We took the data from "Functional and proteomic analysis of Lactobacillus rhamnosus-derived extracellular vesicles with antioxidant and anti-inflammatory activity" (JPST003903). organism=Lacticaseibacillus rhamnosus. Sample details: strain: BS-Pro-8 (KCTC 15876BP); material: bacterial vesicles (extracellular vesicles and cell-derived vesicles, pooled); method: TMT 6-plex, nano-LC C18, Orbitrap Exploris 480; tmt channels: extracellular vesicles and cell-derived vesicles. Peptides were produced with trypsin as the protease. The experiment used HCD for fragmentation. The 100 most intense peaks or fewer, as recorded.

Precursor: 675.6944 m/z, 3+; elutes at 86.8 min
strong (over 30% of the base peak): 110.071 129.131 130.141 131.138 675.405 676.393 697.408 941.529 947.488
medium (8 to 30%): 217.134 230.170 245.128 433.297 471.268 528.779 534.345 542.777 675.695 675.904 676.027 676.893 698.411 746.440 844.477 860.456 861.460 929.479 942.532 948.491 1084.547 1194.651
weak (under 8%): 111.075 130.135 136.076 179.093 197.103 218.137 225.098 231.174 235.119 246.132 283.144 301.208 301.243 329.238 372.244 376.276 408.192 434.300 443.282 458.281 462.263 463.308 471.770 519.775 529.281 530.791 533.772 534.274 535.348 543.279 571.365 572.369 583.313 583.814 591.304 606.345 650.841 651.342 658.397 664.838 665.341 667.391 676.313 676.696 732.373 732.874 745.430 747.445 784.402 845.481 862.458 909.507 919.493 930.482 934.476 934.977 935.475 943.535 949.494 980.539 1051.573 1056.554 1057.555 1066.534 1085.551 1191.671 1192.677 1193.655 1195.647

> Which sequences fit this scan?
[+229.1629]-VEISSDSHPFYTGK[+229.1629]
Est. probability: 0.99
Lower-ranked matches: none in contention

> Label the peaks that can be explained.
110.071,imm(H)
941.529,y6
130.141,reporter ion
131.138,reporter ion
129.131,reporter ion
947.488,b7
697.408,y4
534.345,y3
860.456,b6
676.027,prec^3+ iso1
942.532,y6 iso1
433.297,y2
217.134,internal-PF-CO
844.477,y5
948.491,b7 iso1
230.170,whole tag
245.128,internal-PF
675.695,prec^3+
861.460,b6 iso1
471.268,y6^2+
698.411,y4 iso1
1084.547,b8
542.777,b8^2+
929.479,b7-H2O
1056.554,a8
571.365,b3
376.276,y1
458.281,b2
225.098,internal-SH
845.481,y5 iso1
535.348,y3 iso1
1085.551,b8 iso1
533.772,b8-H2O^2+
471.770,y6^2+ iso1
543.279,b8^2+ iso1
943.535,y6 iso2
664.838,b10^2+
1057.555,a8 iso1
930.482,b7-H2O iso1
197.103,internal-SH-CO
408.192,internal-PFY
919.493,a7
658.397,b4
111.075,imm(H) iso1
329.238,b1
434.300,y2 iso1
949.494,b7 iso2
130.135,reporter ion
1066.534,b8-H2O
534.274,b8-H2O^2+ iso1
862.458,b6 iso2
583.313,y8^2+
745.430,b5
665.341,b10^2+ iso1
530.791,y7-H2O^2+
246.132,internal-PF iso1
218.137,internal-PF-CO iso1
301.243,a1
784.402,y12^2+
231.174,whole tag iso1
462.263,y6-H2O^2+
591.304,b9^2+
583.814,y8^2+ iso1
235.119,internal-HP
572.369,b3 iso1
136.076,imm(Y)
Apparently also in the isolation window: [+229.1629]-AAAYPWSK[+229.1629], charge 2, m/z 676.39; its peaks: b2 372.244, b3 443.282, y2 463.308, b4 606.345, y4 746.440, y5 909.507, y6 980.539, y7 1051.573